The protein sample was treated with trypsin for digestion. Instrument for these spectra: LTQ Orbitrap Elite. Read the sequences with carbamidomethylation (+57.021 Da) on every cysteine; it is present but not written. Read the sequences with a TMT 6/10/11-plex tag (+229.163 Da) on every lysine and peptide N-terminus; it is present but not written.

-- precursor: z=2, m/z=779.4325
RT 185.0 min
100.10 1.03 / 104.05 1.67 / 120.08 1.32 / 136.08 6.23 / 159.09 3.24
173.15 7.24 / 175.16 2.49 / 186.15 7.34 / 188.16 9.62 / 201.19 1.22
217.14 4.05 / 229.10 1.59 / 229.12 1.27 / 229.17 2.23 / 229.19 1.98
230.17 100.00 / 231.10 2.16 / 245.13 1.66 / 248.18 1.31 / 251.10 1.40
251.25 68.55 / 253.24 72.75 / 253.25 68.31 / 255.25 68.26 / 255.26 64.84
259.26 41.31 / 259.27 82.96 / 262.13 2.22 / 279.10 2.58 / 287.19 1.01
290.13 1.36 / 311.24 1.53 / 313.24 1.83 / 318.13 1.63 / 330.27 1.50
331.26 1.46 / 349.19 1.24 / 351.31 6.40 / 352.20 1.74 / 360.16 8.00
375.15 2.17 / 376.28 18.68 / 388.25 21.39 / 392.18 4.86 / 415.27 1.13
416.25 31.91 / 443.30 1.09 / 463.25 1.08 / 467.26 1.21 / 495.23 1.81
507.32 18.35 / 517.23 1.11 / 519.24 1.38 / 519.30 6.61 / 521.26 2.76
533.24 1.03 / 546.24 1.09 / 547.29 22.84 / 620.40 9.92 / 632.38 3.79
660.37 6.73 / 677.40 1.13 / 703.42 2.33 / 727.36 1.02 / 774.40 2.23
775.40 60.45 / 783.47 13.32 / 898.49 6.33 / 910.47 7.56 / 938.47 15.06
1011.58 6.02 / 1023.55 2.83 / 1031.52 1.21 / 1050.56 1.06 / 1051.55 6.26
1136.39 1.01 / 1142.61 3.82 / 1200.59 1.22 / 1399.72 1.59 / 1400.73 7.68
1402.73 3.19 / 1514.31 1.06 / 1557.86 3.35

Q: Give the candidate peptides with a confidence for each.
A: {"WMLDYLMK": 0.99}

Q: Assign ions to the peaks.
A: 230.17 = intact tag | 775.40 = b4 | 416.25 = b1 | 547.29 = b2 | 388.25 = a1 | 376.28 = y1 | 507.32 = y2 | 938.47 = b5 | 783.47 = y4 | 620.40 = y3 | 360.16 = int MLD | 910.47 = a5 | 660.37 = b3 | 519.30 = a2 | 898.49 = y5 | 1051.55 = b6 | 136.08 = Y immonium | 1011.58 = y6 | 392.18 = int LDY | 1142.61 = y7 | 632.38 = a3 | 1557.86 = precursor | 159.09 = W immonium | 1023.55 = a6 | 104.05 = M immonium

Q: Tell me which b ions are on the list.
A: b1, b2, b3, b4, b5 and b6.

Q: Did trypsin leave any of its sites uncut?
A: Count: 0.

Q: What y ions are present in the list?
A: y1, y2, y3, y4, y5, y6 and y7.